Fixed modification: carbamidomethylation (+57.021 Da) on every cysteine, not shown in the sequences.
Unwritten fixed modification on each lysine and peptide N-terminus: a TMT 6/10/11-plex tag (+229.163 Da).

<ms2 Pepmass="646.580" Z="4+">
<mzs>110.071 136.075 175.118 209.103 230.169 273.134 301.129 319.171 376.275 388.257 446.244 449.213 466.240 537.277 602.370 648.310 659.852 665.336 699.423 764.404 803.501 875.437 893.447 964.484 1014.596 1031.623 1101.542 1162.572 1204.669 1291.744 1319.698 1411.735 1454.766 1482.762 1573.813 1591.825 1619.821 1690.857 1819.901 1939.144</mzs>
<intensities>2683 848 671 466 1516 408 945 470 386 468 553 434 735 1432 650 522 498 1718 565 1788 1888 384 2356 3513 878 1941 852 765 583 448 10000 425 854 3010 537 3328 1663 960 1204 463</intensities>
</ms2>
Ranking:
* SEKPNW[+3.9949]DYHAEVQAFGSR: 0.90
Elemental formula: C109[13C]8H173N29[15N]2O35; Monoisotopic mass: 2582.2919 Da; Explained intensity: 87%; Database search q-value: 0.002; Order not fixed by the main ion series: S1-E2, P4-N5, G16-S17
Peak assignments: 110.071 -> immonium H, 136.075 -> immonium Y, 175.118 -> y1, 209.103 -> internal HA, 230.169 -> whole tag, 273.134 -> internal YH-28, 301.129 -> internal YH, 319.171 -> y3, 446.244 -> b2, 449.213 -> y4-17, 466.240 -> y4, 537.277 -> y5, 648.310 -> y6-17, 665.336 -> y6, 764.404 -> y7, 803.501 -> b3, 875.437 -> y8-18, 893.447 -> y8, 964.484 -> y9, 1014.596 -> b5, 1101.542 -> y10, 1204.669 -> b6, 1319.698 -> b7, 1454.766 -> a8, 1482.762 -> b8, 1591.825 -> a9, 1619.821 -> b9, 1690.857 -> b10, 1819.901 -> b11

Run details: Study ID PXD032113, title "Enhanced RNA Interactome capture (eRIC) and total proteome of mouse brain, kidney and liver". The sample is from Mus musculus. Conditions of this sample: strain: C57BL/6J; genotype: wild type. The digestion used trypsin. Data acquired on Orbitrap Fusion Lumos.